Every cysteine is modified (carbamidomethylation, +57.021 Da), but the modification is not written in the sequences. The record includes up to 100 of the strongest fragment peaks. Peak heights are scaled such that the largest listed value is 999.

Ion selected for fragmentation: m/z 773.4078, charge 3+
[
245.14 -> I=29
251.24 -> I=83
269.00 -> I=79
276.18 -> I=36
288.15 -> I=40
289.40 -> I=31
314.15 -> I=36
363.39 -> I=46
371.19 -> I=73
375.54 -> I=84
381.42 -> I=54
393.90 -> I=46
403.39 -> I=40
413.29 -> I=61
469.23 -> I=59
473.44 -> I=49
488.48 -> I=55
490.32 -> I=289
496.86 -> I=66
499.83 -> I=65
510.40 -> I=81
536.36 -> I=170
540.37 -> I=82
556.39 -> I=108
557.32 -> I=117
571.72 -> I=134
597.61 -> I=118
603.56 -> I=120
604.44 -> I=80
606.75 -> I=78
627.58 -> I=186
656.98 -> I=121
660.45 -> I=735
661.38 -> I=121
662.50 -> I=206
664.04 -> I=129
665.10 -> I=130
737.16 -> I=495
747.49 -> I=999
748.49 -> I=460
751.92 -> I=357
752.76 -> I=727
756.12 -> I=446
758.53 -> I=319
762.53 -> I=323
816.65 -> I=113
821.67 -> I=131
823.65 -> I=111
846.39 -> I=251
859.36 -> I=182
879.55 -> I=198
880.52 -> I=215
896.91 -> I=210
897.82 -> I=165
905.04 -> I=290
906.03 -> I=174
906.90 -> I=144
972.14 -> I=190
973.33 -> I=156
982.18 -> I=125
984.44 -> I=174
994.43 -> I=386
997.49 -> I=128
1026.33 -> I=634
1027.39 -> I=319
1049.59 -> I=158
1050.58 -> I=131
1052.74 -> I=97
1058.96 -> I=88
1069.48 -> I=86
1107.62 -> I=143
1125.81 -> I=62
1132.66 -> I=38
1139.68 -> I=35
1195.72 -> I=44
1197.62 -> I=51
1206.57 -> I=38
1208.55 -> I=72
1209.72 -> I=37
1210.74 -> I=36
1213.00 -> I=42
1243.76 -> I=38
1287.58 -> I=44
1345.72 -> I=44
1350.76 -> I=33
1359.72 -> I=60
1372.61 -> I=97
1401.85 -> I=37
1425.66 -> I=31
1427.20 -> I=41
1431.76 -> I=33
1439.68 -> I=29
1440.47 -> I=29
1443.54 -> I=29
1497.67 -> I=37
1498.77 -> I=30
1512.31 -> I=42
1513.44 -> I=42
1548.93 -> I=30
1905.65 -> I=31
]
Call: [Delta:H(2)C(2)]-LKLEAELGNM[Oxidation]QGLVEDFKNK (highly likely)
PTMs: an acetaldehyde adduct on the N-terminus and oxidation on M10; Calculated mass: 2317.1988 Da; Error: +1.2 ppm; Matched intensity: 21%; Cleavages seen: 11 of 19; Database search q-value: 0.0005; Protein: Keratin, type II cytoskeletal 8 (KRT8, P05787); Position in protein: 159-178
What each peak is: 251.24 [b2-NH3] | 363.39 [b3-H2O] | 371.19 [y3-H2O] | 381.42 [b3] | 496.86 [y8++] | 510.40 [b4] | 536.36 [y4] | 571.72 [b10++] | 664.04 [b12++] | 823.65 [b7] | 879.55 [y7] | 880.52 [b8] | 905.04 [y16++] | 994.43 [b9] | 1026.33 [y18++] | 1049.59 [y9] | 1050.58 [y9 iso1] | 1439.68 [b13]

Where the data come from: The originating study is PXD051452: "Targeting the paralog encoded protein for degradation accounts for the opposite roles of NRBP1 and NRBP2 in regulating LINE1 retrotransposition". Biological source: Homo sapiens. Sample conditions: strain: MCF-7; material: cells; extract: immunoprecipitate, in-gel trypsin digest. Digestion of the proteins employed trypsin. Expect fragment mass errors of up to 0.5 m/z.